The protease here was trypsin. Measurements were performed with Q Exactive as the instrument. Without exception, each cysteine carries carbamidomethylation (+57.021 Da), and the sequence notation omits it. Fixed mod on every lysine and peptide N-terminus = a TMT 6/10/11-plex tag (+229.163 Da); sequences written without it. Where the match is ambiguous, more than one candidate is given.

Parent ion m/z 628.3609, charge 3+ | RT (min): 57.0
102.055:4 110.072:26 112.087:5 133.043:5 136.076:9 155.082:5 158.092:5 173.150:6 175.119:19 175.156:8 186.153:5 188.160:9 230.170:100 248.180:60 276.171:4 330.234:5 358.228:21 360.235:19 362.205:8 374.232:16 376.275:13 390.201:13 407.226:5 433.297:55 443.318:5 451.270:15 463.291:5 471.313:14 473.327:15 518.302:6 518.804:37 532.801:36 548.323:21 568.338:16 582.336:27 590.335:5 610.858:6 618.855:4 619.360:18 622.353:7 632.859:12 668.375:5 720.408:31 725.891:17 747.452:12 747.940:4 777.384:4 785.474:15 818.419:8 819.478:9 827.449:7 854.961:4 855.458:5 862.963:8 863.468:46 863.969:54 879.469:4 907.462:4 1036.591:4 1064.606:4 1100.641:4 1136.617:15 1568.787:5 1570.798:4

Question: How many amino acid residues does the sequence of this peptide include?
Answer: Residues: 11.

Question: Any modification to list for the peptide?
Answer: No, none to report.

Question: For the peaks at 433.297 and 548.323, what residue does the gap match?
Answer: The match is aspartate (D): gap 115.026, residue mass 115.027.

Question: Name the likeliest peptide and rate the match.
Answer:
* CKPGYVTADGK (99%)

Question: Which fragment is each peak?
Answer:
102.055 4 unknown
110.072 26 unknown
112.087 5 unknown
133.043 5 imm. C(cam)
136.076 9 imm. Y
155.082 5 unknown
158.092 5 unknown
173.150 6 unknown
175.119 19 unknown
175.156 8 unknown
186.153 5 unknown
188.160 9 unknown
230.170 100 intact tag
248.180 60 unknown
276.171 4 unknown
330.234 5 unknown
358.228 21 unknown
360.235 19 unknown
362.205 8 a1
374.232 16 b2^2+
376.275 13 y1
390.201 13 b1
407.226 5 unknown
433.297 55 y2
443.318 5 unknown
451.270 15 b4^2+
463.291 5 unknown
471.313 14 unknown
473.327 15 unknown
518.302 6 unknown
518.804 37 unknown
532.801 36 b5^2+
548.323 21 y3
568.338 16 unknown
582.336 27 b6^2+
590.335 5 unknown
610.858 6 unknown
618.855 4 unknown
619.360 18 y4
622.353 7 p-18^3+
632.859 12 b7^2+
668.375 5 b8^2+
720.408 31 y5
725.891 17 b9^2+
747.452 12 b2
747.940 4 unknown
777.384 4 unknown
785.474 15 unknown
818.419 8 unknown
819.478 9 y6
827.449 7 unknown
854.961 4 unknown
855.458 5 unknown
862.963 8 unknown
863.468 46 unknown
863.969 54 unknown
879.469 4 unknown
907.462 4 unknown
1036.591 4 unknown
1064.606 4 unknown
1100.641 4 unknown
1136.617 15 y9
1568.787 5 unknown
1570.798 4 unknown